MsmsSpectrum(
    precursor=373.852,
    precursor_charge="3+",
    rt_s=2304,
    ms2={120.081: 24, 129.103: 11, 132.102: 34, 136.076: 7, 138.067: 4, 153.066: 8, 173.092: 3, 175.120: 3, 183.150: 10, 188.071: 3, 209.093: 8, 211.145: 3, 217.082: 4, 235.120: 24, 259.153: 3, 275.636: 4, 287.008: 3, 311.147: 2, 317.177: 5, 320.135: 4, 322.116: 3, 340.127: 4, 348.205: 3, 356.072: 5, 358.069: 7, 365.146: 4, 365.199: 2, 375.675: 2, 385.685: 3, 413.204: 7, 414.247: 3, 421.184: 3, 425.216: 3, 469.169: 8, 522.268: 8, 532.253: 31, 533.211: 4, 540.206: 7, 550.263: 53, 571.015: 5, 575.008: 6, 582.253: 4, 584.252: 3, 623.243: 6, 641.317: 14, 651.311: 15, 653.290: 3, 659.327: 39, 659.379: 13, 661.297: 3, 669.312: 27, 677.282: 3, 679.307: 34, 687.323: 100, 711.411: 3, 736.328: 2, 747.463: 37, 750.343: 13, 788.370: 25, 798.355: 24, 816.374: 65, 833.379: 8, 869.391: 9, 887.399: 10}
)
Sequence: HPISDHEATL
Confidence: about even
Also possible: HPLSDHEATL - about even
Leucine and isoleucine cannot be told apart here.
Peak identities, assuming the first:
m/z 687.323: b6
m/z 550.263: b5
m/z 659.327: a6
m/z 679.307: int PISDHE
m/z 132.102: y1
m/z 532.253: b5-H2O
m/z 669.312: b6-H2O
m/z 798.355: b7-H2O
m/z 235.120: b2
m/z 183.150: int PI-CO
m/z 887.399: b8
m/z 869.391: b8-H2O
m/z 522.268: a5
m/z 469.169: int SDHE
m/z 413.204: int PISD
m/z 340.127: int SDH
m/z 275.636: b5 2+
m/z 348.205: b3
m/z 173.092: int AT
m/z 322.116: int SDH-H2O
m/z 211.145: int PI

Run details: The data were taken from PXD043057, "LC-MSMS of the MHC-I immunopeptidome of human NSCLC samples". Species of origin: Homo sapiens. Sample conditions: material: lung tumor tissue; clinical group: non-small cell lung carcinoma; extract: MHC class I immunoprecipitation (W6/32), eluted peptides. Data were acquired on peptides that had not been treated with a protease. The instrument was orbitrap.